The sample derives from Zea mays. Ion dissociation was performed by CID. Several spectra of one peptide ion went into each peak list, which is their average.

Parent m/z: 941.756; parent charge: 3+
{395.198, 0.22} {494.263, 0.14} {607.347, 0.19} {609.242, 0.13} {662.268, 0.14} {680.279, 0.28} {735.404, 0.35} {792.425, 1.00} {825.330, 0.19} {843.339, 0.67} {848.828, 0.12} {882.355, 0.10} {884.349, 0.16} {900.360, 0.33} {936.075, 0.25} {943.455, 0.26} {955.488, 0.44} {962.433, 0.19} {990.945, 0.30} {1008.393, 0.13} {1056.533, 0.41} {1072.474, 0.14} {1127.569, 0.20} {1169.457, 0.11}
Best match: PSSYSSAYGPGDYGSGYATYGGALVGYR
How sure: 0.90
Formula: C127H175N31O43; Theoretical neutral mass: 2822.2460 Da; Intensity explained: 90%; Bond coverage: 13 of 27; Stretches of unproven order: P1-S6, P10-D12, Y13-Y17, G22-A23, G26-R28
What each peak is: 395.198 is y3, 494.263 is y4, 607.347 is y5, 609.242 is b6, 662.268 is b7-H2O, 680.279 is b7, 735.404 is y7, 792.425 is y8, 825.330 is b8-H2O, 843.339 is b8, 882.355 is b9-H2O, 900.360 is b9, 936.075 is precursor-NH3+++, 955.488 is y9, 962.433 is y19++, 990.945 is y20++, 1056.533 is y10, 1072.474 is y21++, 1127.569 is y11, 1169.457 is b12